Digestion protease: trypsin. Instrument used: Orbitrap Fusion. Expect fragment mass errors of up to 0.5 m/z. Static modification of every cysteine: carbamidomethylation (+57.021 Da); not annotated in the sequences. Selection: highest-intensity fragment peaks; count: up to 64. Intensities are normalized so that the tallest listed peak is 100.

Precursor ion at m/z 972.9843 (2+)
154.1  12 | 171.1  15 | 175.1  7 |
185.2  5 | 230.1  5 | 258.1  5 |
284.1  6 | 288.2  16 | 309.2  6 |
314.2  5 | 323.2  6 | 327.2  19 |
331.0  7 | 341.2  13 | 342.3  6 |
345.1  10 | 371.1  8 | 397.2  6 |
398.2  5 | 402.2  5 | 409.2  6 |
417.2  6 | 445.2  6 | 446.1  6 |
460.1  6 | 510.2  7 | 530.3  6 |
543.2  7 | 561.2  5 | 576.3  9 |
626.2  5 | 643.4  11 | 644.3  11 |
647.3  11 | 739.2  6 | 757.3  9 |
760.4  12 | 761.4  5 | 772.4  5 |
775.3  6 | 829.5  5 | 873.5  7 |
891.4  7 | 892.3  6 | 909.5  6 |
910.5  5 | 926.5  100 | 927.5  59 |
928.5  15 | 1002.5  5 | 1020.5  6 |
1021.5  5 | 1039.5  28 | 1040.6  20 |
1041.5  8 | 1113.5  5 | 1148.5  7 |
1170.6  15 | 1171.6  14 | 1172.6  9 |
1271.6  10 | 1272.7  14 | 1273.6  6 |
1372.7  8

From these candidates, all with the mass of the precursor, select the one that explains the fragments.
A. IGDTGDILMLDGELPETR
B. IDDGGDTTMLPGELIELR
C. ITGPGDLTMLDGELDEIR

The answer is B, IDDGGDTTMLPGELIELR. Matched fragment ions of the b and y series: 3 for A, 13 for B and 6 for C.

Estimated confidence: 99%
Peak assignments:
- y8, 926.5
- y8 M+1, 927.5
- y9, 1039.5
- y9 M+1, 1040.6
- y2, 288.2
- y10, 1170.6
- y10 M+1, 1171.6
- y5, 643.4
- y11, 1271.6
- b8-H2O, 757.3
- y12, 1372.7
- y1, 175.1
- y3, 417.2
- y8-NH3, 909.5
- y4, 530.3
- b8, 775.3
- y7, 829.5
- y6, 772.4